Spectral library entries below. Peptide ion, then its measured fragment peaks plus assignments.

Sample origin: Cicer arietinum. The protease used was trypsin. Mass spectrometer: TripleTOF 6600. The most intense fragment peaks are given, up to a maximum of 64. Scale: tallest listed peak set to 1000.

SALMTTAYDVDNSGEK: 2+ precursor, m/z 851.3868
104.05 [129] immonium M
129.10 [77] y1-H2O
131.08 [129] a2
145.10 [103]
159.08 [327] b2
169.13 [129]
173.09 [77]
185.09 [77]
217.14 [157]
233.09 [103] int(MT)
244.17 [154] a3
272.16 [712] b3
316.13 [103]
328.17 [189]
333.18 [143] y3
343.16 [103]
346.17 [103]
355.19 [103]
373.22 [154]
375.21 [120]
420.21 [360] y4
456.26 [103]
474.23 [154]
486.24 [103] b5-H2O
509.27 [103]
518.27 [77]
534.25 [413] y5
569.27 [154]
614.23 [103]
622.29 [77]
632.26 [129] y6-NH3
640.31 [126]
649.28 [489] y6
659.33 [51]
683.28 [51]
706.81 [51] y13-H2O(2+)
731.34 [59]
748.35 [411] y7
765.30 [77]
842.33 [51]
846.34 [103] y8-NH3
863.37 [475] y8
866.35 [51]
880.33 [77]
990.40 [51]
1008.44 [51] y9-H2O
1009.39 [53]
1019.37 [51]
1026.45 [1000] y9
1080.45 [51] y10-NH3
1097.48 [632] y10
1180.51 [103] y11-H2O
1198.51 [691] y11
1246.50 [51]
1263.56 [77]
1264.53 [77] b12-H2O
1281.58 [77] y12-H2O
1282.53 [103] y12-NH3
1299.57 [599] y12
1300.65 [52]
1309.54 [51]
1412.57 [77]
1413.59 [41] y13-NH3
1430.62 [334] y13
Match probability: 99%

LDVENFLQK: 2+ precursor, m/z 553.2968
120.08 [167] immonium F
129.06 [167]
129.10 [250] y1-H2O
130.09 [167] y1-NH3
136.08 [167]
159.11 [250]
173.13 [167]
183.11 [417]
187.11 [167]
201.12 [333] a2
229.12 [584] b2
233.18 [167]
262.12 [167]
267.15 [167]
275.17 [250] y2
297.15 [167]
328.19 [250] b3
343.16 [167] int(VEN)
357.18 [167]
388.26 [250] y3
457.73 [167]
535.31 [283]
551.56 [167]
649.36 [750] y5
751.36 [83]
751.42 [83]
761.39 [333] y6-NH3
778.40 [667] y6
810.38 [250]
831.41 [167]
848.44 [333]
876.33 [83]
876.39 [83]
877.48 [1000] y7
919.48 [250]
992.51 [750] y8
993.45 [83]
1082.83 [69]
1085.44 [74]
Match probability: 99%